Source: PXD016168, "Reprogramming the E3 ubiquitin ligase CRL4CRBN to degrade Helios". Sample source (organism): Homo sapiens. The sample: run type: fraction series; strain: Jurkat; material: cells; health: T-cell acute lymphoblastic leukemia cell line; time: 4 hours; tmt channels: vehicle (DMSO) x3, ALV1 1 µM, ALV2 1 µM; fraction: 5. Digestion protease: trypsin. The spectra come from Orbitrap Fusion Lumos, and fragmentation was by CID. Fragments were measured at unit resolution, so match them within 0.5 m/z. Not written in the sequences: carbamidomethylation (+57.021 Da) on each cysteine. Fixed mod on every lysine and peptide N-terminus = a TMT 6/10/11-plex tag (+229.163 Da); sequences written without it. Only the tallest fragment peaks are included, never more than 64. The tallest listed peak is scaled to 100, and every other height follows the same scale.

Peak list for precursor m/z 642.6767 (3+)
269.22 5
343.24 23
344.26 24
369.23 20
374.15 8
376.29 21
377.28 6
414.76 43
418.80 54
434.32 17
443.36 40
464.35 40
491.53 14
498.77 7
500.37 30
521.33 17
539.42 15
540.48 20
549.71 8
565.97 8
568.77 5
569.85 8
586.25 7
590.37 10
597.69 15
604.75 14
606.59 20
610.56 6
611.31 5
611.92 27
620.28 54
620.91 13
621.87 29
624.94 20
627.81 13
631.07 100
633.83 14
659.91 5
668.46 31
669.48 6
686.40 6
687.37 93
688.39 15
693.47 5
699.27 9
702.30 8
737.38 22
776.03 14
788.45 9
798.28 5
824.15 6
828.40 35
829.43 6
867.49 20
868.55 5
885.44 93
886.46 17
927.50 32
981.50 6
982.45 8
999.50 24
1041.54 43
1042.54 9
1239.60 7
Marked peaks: {"y6": 590.37, "y7": 687.37, "y7^2+": 344.26, "y8": 788.45, "y9": 885.44, "y9^2+": 443.36, "y10": 999.50, "y10^2+": 500.37, "y11^2+": 549.71, "b1": 343.24, "b3^2+": 269.22, "b4": 668.46, "b5": 828.40, "b5^2+": 414.76, "b6": 927.50, "b6^2+": 464.35, "b7": 1041.54, "b7^2+": 521.33, "b8^2+": 569.85, "b9": 1239.60, "b9^2+": 620.28, "y9-18^2+": 434.32, "y10-18": 981.50, "y10-17": 982.45, "y13-18^2+": 686.40, "b9-18^2+": 611.31, "b10-18^2+": 659.91, "b14-18^2+": 824.15, "b15-18^2+ or y9-18": 867.49, "b4 isotope": 669.48, "y7 isotope": 688.39, "b5 isotope": 829.43, "y9 isotope": 886.46, "b7 isotope": 1042.54}
ID: LPPMCVNPTPGGTISR
Reliability: very strong
Theoretical neutral mass: 1925.0066 Da; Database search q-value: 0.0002; Protein: ATP-dependent RNA helicase DHX30 (DHX30, Q7L2E3); Residues: 26-41; Species: Homo sapiens; Measured neutral mass: 1925.008 Da; Stretches of unproven order: G11-R16